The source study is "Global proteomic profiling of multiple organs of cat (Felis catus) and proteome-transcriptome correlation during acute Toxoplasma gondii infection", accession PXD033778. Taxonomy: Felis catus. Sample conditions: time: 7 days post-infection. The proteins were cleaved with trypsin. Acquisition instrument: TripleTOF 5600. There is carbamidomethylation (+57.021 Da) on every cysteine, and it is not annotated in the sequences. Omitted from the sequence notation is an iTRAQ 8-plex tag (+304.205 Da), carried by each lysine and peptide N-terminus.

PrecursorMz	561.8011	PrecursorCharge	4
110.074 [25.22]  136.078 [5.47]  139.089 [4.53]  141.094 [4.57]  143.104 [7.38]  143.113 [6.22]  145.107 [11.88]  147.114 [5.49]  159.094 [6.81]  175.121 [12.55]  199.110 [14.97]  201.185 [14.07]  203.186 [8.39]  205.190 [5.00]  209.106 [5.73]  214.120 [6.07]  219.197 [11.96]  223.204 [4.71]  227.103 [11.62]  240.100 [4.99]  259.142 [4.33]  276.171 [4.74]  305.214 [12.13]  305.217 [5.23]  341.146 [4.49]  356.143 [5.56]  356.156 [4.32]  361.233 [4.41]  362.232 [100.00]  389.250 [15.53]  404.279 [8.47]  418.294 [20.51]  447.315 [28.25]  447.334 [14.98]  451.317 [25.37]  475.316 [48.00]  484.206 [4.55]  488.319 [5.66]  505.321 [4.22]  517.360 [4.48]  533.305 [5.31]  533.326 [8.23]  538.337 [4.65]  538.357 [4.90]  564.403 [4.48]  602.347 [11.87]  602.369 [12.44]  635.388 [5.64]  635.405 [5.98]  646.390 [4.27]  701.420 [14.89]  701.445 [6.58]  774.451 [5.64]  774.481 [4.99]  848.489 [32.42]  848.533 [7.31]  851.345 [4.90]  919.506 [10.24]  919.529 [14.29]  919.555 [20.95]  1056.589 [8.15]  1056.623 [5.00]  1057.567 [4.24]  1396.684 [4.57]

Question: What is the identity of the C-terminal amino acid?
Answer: R, arginine.

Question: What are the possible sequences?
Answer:
1) GLPEEQTEHAFVNVLTR, probability 0.99

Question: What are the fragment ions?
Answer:
362.232  b1
475.316  b2
848.489  y7
447.315  a2
110.074  imm(H)
389.250  y3
701.420  b4
919.529  y8
175.121  y1
602.369  y5
305.214  intact tag
227.103  PE internal
1056.589  y9
488.319  y4
356.143  PEE internal
276.171  y2
1396.684  b10
259.142  y2-17

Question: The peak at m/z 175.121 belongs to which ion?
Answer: m/z 175.121 represents y1, namely the last residue (R), charge 1+.

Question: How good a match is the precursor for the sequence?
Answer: The m/z should be 561.8036 in theory, so the error is -4.5 ppm.

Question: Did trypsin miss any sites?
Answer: No, none.